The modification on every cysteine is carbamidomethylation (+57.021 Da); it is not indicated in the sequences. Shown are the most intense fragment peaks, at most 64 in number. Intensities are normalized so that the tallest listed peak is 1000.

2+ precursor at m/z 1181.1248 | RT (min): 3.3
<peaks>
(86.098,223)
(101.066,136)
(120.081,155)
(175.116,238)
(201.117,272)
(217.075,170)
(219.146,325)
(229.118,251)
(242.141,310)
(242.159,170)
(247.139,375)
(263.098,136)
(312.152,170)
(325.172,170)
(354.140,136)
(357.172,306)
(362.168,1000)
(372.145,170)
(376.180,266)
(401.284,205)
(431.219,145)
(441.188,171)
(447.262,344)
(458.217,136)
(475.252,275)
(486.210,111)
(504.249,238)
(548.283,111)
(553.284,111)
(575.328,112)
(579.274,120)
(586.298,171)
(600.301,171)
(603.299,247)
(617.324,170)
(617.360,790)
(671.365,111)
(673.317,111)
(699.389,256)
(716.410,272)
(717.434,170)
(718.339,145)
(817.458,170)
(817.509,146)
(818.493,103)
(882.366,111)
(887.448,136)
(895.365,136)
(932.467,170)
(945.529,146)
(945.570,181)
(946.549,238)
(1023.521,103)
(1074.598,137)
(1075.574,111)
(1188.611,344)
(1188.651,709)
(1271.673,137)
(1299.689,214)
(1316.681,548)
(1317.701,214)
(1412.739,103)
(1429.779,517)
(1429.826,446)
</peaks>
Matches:
1. VFDIQITDLQNEQTVSEILR (very strong, 99%)
Elemental formula: C103H169N27O36 | Matched intensity: 45% | Cleavages seen: 14 of 19 | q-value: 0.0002 | Measured neutral mass: 2360.235 Da | Order taken from the database: V1-F2, Q13-V15, S16-E17
Peak annotations:
b3+	362.168
y5+	617.360
y11+	1316.681
y12+	1429.779
b2+	247.139
y10+	1188.611
a2+	219.146
b4+	475.252
b6+	716.410
y6-NH3+	699.389
b5+	603.299
y1+	175.116
imm(L/I)	86.098
y3+	401.284
b5-NH3+	586.298
b7+	817.458
b8+	932.467
imm(F)	120.081
y8+	945.529
y9+	1074.598
y12-NH3+	1412.739

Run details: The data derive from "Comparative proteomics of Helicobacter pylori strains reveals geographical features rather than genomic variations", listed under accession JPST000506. Conditions of this sample: organism: Helicobacter pylori. The protease here was trypsin.